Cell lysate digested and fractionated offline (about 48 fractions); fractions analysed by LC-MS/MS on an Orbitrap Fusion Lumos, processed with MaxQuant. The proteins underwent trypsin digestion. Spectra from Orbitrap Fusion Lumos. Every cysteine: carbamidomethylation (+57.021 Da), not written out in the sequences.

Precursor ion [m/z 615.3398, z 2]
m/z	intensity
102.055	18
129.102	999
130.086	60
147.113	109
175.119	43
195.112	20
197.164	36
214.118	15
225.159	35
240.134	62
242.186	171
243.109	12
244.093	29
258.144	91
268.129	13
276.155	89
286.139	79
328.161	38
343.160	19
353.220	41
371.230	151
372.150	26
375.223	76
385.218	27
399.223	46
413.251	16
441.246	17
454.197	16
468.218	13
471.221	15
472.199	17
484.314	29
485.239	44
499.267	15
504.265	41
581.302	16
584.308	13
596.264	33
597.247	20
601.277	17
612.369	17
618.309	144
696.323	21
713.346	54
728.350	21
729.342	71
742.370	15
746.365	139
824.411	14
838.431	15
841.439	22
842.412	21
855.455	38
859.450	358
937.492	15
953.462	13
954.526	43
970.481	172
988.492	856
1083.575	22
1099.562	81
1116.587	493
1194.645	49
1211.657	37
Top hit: LKELQNEVEK (0.99)
PTMs: none; Formula: C53H92N14O19; Theoretical neutral mass: 1228.6663 Da; Precursor error: -1.0 ppm; Matched intensity: 85%; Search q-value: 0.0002; Neutral mass: 1228.665 Da; Order taken from the database: none
Matched peaks:
102.055	18	imm. E
129.102	999	y1-H2O
130.086	60	y1-NH3
147.113	109	y1
175.119	43	?
195.112	20	?
197.164	36	?
214.118	15	?
225.159	35	b2-NH3
240.134	62	?
242.186	171	b2
243.109	12	int QN
244.093	29	int NE
258.144	91	y2-H2O
268.129	13	?
276.155	89	y2
286.139	79	?
328.161	38	?
343.160	19	int NEV
353.220	41	b3-H2O
371.230	151	b3
372.150	26	int QNE
375.223	76	y3
385.218	27	?
399.223	46	?
413.251	16	?
441.246	17	?
454.197	16	?
468.218	13	?
471.221	15	int QNEV
472.199	17	?
484.314	29	b4
485.239	44	?
499.267	15	?
504.265	41	y4
581.302	16	?
584.308	13	?
596.264	33	?
597.247	20	?
601.277	17	y5-NH3
612.369	17	b5
618.309	144	y5
696.323	21	?
713.346	54	?
728.350	21	y6-H2O
729.342	71	y6-NH3
742.370	15	?
746.365	139	y6
824.411	14	?
838.431	15	b7-NH3
841.439	22	y7-H2O
842.412	21	?
855.455	38	b7
859.450	358	y7
937.492	15	b8-NH3
953.462	13	?
954.526	43	b8
970.481	172	y8-H2O
988.492	856	y8
1083.575	22	b9
1099.562	81	y9-NH3
1116.587	493	y9
1194.645	49	?
1211.657	37	?